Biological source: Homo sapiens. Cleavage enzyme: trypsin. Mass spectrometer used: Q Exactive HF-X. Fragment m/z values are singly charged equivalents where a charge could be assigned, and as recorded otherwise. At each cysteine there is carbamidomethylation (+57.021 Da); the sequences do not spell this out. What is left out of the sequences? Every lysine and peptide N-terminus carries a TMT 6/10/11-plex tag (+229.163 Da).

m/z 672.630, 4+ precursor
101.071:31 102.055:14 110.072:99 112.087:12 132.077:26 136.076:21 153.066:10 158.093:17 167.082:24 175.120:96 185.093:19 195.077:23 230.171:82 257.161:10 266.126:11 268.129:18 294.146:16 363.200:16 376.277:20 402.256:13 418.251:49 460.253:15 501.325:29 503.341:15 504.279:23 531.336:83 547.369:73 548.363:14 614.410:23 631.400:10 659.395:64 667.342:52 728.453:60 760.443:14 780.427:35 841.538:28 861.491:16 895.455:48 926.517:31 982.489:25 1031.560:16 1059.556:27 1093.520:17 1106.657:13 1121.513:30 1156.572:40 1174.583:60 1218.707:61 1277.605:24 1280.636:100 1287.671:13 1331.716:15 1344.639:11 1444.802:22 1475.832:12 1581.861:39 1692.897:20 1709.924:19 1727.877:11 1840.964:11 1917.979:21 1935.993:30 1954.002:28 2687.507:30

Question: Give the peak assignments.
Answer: y1 +R (175.120), y4 +GVE (460.253), y9 (1331.716), y10 +L (1444.802), y11 +H (1581.861), y12 +Q (1709.924), b2 +AT (402.256), b3 +V (501.325), b4 +L (614.410), b5 +N (728.453), b6 +L (841.538), b8 +HQ (1106.657), y1-NH3 (158.093), y12-NH3 (1692.897), prec (2687.507), immonium Q (101.071), immonium E (102.055), immonium H (110.072), immonium R-NH3 (112.087), cleaved tag (230.171)

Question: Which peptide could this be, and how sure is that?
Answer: ATVLNLHQHLKQEQEGVER [almost certain, 99%]

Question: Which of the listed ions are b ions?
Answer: b2, b3, b4, b5, b6 and b8.

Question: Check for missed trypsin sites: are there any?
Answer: It contains 1, located after K11.

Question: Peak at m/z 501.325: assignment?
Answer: The m/z 501.325 peak is b3, meaning the first 3 residues (ATV), charge 1+.